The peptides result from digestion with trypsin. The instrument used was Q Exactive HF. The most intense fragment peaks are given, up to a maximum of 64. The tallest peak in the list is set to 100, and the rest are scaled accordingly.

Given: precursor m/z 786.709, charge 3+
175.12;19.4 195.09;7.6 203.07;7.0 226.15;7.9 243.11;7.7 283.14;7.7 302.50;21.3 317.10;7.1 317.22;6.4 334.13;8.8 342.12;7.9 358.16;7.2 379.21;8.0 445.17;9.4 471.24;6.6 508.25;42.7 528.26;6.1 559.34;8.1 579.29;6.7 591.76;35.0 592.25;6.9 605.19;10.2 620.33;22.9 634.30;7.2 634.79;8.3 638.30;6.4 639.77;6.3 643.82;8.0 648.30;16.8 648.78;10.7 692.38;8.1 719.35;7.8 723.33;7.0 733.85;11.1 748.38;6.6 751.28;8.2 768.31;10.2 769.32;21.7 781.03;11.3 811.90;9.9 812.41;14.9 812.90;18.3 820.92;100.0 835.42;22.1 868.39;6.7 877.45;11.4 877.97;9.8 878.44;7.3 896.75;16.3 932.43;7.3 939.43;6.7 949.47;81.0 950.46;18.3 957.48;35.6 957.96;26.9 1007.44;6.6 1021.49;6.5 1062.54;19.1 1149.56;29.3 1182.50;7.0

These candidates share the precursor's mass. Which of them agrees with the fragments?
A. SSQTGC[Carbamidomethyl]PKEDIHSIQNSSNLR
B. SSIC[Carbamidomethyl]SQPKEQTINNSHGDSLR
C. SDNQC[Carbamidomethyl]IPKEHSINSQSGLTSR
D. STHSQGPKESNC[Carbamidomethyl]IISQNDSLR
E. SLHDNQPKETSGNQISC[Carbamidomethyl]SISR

C = SDNQC[Carbamidomethyl]IPKEHSINSQSGLTSR. The counts of b and y ions that match are 3 for A, 1 for B, 17 for C, 1 for D and 2 for E.

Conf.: 0.99
Explained peaks: 175.12 is y1 +R; 620.33 is y6; 748.38 is y7 +Q; 835.42 is y8 +S; 949.47 is y9 +N; 1062.54 is y10 +I; 1149.56 is y11 +S; 643.82 is y12++ +H; 820.92 is y15++ +PKE; 877.45 is y16++ +I; 957.48 is y17++ +C[Carbamidomethyl]; 1021.49 is y18++ +Q; 719.35 is y19+++ +N; 203.07 is b2 +SD; 317.10 is b3 +N; 445.17 is b4 +Q; 605.19 is b5 +C[Carbamidomethyl]; 648.78 is b11++; 932.43 is y9-NH3; 811.90 is y15-H2O++; 812.41 is y15-NH3++; 639.77 is b11-H2O++; 781.03 is prec-NH3+++; 226.15 is PK internal; 243.11 is NQ internal